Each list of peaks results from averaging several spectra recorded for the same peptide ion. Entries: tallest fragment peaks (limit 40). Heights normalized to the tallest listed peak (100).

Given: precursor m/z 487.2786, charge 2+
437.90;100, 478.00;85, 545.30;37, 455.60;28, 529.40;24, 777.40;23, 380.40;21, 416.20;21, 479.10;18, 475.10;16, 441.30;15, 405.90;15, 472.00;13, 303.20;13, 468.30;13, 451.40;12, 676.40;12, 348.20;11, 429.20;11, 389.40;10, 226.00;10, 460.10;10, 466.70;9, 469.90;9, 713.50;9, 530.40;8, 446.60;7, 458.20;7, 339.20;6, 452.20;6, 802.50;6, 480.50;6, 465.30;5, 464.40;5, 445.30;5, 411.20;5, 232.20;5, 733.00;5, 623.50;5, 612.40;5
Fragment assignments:
mz,ion
437.90,y8++
478.00,parent-H2O++
529.40,y5+
777.40,y7+
380.40,y7-H2O++
416.20,y4+
303.20,y3+
676.40,y6+
389.40,y7++
530.40,y5+ isotope
445.30,b4+
232.20,y2+
Putative peptide: VPTM[Oxidation]ILAGR, 99%
Modifications: oxidation on M4 | Theoretical neutral mass: 972.5426 Da | Share of listed intensity explained: 52% | Cleavages seen: 7 of 8 | Protein: Putative purine nucleoside phosphorylase (SPAC1805.16c, Q9UTG1) | Order not fixed by the main ion series: G8-R9

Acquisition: Sample source (organism): Schizosaccharomyces pombe. The spectra were recorded with CID fragmentation. The fragment scans are low resolution (about ±0.5 m/z).